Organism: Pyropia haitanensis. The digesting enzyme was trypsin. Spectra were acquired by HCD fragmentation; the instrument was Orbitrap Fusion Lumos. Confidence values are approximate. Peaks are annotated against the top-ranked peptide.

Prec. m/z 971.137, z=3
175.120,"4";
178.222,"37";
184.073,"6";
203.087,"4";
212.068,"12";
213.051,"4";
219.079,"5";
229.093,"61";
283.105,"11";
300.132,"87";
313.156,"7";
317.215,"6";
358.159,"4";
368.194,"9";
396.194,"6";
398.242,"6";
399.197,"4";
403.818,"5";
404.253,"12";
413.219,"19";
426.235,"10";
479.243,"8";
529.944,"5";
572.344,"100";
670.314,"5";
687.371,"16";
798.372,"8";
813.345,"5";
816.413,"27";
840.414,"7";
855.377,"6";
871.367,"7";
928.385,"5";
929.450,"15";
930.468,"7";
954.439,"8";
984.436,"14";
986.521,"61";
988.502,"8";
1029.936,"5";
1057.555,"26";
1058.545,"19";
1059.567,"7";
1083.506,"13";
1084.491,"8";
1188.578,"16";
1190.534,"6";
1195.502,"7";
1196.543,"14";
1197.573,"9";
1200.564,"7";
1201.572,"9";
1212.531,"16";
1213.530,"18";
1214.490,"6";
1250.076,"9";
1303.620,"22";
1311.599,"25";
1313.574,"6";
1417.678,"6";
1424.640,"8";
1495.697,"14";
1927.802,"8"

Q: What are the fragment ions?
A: [(317.215, "y3"), (404.253, "y4"), (572.344, "y6"), (687.371, "y7"), (816.413, "y8"), (986.521, "y10"), (1057.555, "y11"), (1188.578, "y12"), (1303.620, "y13"), (1200.564, "y23++"), (1250.076, "y24++"), (229.093, "b2"), (300.132, "b3"), (413.219, "b4"), (1495.697, "b14"), (212.068, "b2-NH3"), (283.105, "b3-NH3"), (396.194, "b4-NH3"), (954.439, "b18-H2O++"), (203.087, "internal MA"), (398.242, "internal NAIV"), (426.235, "internal PASGI")]

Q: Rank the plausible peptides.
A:
1. NNAIVGNIGHFDNEIDMAGLEDPASGIK: 99%